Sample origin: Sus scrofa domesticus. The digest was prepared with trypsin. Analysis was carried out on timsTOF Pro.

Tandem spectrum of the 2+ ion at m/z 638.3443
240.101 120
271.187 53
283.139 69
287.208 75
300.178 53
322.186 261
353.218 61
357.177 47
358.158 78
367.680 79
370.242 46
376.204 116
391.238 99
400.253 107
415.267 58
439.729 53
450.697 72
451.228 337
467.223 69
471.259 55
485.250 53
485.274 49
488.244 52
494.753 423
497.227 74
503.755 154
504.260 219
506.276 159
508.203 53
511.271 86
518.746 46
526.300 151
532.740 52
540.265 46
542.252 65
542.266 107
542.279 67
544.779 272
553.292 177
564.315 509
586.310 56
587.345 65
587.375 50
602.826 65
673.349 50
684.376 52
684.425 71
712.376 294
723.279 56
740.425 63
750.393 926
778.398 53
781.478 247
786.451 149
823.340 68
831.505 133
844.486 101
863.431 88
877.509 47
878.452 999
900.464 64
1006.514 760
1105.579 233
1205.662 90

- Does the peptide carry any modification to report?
  None to report.

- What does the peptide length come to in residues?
  Peptide length = 10 residues.

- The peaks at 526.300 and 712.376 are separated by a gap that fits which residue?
  The observed gap, 186.076, agrees with the residue mass of tryptophan (W), 186.079.

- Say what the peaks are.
  y6 at 878.452, y5 at 750.393, y7 at 1006.514, y4 at 564.315, y7-H2O++ at 494.753, y3 at 451.228, b6 at 712.376, y8-NH3++ at 544.779, y2 at 322.186, y8 at 1105.579, y8++ at 553.292, y7++ at 503.755, b5 at 526.300, y9++ at 602.826, y6++ at 439.729

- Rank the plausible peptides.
  AVVQQWLEFR
Match confidence: confident

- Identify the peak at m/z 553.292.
  The signal at m/z 553.292 is annotated y8++: the last 8 residues (VQQWLEFR), charge 2+.

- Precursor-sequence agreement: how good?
  That is an error of -2.4 ppm, since the calculated m/z is 638.3459.

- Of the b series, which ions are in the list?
  b5 and b6.